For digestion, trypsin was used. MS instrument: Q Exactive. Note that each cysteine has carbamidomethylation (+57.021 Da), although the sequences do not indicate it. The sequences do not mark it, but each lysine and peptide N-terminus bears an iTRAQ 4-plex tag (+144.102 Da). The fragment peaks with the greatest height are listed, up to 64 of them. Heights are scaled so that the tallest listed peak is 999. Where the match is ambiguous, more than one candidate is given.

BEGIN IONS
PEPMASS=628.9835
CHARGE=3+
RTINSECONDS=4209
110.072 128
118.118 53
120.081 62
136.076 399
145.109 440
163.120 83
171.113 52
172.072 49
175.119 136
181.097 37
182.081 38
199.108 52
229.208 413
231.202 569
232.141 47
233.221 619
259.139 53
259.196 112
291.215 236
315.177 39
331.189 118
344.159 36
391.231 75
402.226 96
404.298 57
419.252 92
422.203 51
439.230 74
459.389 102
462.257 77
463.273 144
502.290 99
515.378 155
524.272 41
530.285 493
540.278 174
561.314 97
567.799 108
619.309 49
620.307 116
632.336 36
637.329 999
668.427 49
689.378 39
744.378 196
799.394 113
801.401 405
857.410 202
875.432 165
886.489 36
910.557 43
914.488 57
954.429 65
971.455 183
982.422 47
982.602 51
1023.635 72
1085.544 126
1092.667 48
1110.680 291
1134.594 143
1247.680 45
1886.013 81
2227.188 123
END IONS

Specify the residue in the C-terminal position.
R, arginine.

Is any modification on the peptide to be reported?
Nope.

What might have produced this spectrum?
{"WAQVDGLNGYPTYTR": "high, 99%"}

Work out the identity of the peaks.
136.08: Y immonium
145.11: cleaved tag
171.11: internal-GL
172.07: internal-NG
175.12: y1
181.10: internal-PT-H2O
199.11: internal-PT
259.14: y2-NH3
331.19: b1
402.23: b2
422.20: y3-NH3
439.23: y3
502.29: a3
530.29: b3
540.28: y4
620.31: y5-NH3
637.33: y5
744.38: b5
801.40: b6
857.41: y7
886.49: a7
914.49: b7
954.43: y8-NH3
971.46: y8
1085.54: b9

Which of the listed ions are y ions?
y1, y3, y4, y5, y7 and y8.